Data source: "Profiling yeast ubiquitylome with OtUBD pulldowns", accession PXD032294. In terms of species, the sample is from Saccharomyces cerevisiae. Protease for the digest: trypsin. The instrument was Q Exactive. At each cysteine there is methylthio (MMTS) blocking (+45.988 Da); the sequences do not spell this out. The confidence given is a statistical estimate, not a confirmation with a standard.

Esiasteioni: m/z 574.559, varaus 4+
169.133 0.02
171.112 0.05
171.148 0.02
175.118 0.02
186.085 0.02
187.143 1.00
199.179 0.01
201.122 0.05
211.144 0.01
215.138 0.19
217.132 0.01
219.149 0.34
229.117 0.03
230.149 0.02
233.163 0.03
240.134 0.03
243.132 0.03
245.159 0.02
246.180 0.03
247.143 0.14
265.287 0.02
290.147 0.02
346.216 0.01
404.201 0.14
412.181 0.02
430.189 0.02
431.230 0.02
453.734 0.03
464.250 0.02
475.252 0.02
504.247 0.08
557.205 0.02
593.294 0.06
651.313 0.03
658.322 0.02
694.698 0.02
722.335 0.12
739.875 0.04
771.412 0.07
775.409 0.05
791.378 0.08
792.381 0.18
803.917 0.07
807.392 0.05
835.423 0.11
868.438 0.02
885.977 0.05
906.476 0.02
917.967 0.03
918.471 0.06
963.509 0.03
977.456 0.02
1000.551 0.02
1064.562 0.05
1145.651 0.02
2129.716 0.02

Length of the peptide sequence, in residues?
20 amino acid residues.

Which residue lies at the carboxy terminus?
K (lysine).

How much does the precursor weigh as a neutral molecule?
2294.207 Da [(m/z − 1.00728) × 4].

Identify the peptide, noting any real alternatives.
TIFVVEKGDEITKLEEAM[Oxidation]VK 99%

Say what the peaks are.
  187.143 a2
  201.122 internal VE-CO
  215.138 b2
  219.149 internal FV-CO
  229.117 internal VE
  230.149 internal TK
  243.132 internal EI
  246.180 y2
  247.143 internal FV
  430.189 internal EKGD
  464.250 y4
  475.252 internal FVVE
  593.294 y5
  722.335 y6
  739.875 y13++
  803.917 y14++
  835.423 y7
  868.438 y15++
  885.977 y16-CH4SO++
  917.967 y16++
  918.471 y16++ 13C
  963.509 y8
  1064.562 y9

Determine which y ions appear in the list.
y2, y4, y5, y6, y7, y8, y9, y13, y14, y15 and y16.

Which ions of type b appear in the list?
b2.